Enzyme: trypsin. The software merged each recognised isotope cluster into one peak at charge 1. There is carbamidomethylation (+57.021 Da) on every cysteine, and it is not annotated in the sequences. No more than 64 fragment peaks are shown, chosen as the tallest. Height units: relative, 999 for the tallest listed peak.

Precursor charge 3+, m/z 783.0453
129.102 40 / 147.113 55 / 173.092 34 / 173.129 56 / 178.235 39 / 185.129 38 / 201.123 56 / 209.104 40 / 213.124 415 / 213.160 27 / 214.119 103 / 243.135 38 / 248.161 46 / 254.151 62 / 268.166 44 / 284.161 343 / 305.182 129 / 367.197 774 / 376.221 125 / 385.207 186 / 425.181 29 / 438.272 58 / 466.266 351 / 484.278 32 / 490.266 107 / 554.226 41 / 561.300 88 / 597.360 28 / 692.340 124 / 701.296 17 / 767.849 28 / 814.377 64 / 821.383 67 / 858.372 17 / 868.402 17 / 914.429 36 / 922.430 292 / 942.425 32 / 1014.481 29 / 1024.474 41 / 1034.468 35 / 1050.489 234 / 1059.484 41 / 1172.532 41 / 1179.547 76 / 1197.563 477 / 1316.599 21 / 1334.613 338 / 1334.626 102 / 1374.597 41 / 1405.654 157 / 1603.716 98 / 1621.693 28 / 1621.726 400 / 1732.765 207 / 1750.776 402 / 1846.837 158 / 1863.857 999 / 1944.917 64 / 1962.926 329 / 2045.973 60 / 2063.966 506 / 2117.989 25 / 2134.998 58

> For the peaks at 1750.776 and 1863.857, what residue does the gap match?
The spacing of 113.081 matches leucine or isoleucine (L/I), whose residue mass is 113.084.

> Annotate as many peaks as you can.
| m/z | ion |
|---|---|
| 147.113 | y1 |
| 248.161 | y2 |
| 305.182 | y3 |
| 376.221 | y4 |
| 490.266 | y5 |
| 561.300 | y6 |
| 692.340 | y7 |
| 821.383 | y8 |
| 922.430 | y9 |
| 1050.489 | y10 |
| 1197.563 | y11 |
| 1334.613 | y12 |
| 1405.654 | y13 |
| 767.849 | y14++ |
| 1621.726 | y15 |
| 1750.776 | y16 |
| 1863.857 | y17 |
| 1962.926 | y18 |
| 2063.966 | y19 |
| 2134.998 | y20 |
| 213.124 | b2 |
| 284.161 | b3 |
| 385.207 | b4 |
| 484.278 | b5 |
| 597.360 | b6 |
| 129.102 | y1-H2O |
| 1179.547 | y11-H2O |
| 1316.599 | y12-H2O |
| 1603.716 | y15-H2O |
| 1732.765 | y16-H2O |
| 1846.837 | y17-NH3 |
| 1944.917 | y18-H2O |
| 2045.973 | y19-H2O |
| 2117.989 | y20-NH3 |
| 1059.484 | y20-NH3++ |
| 367.197 | b4-H2O |
| 466.266 | b5-H2O |
| 185.129 | a2 |
| 173.092 | int AT |
| 173.129 | int TV-CO |
| 201.123 | int TV |
| 209.104 | int AH |
| 213.160 | int VI |
| 243.135 | int IE |
| 425.181 | int SEAH |

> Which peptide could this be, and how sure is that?
[Acetyl]-GLATVIESEAHFQTEMANAGTK
P(correct): 0.99
Alternative assignments: n/a

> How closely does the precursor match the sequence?
Expected m/z 783.0460; deviation -0.9 ppm.

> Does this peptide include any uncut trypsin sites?
No missed cleavages.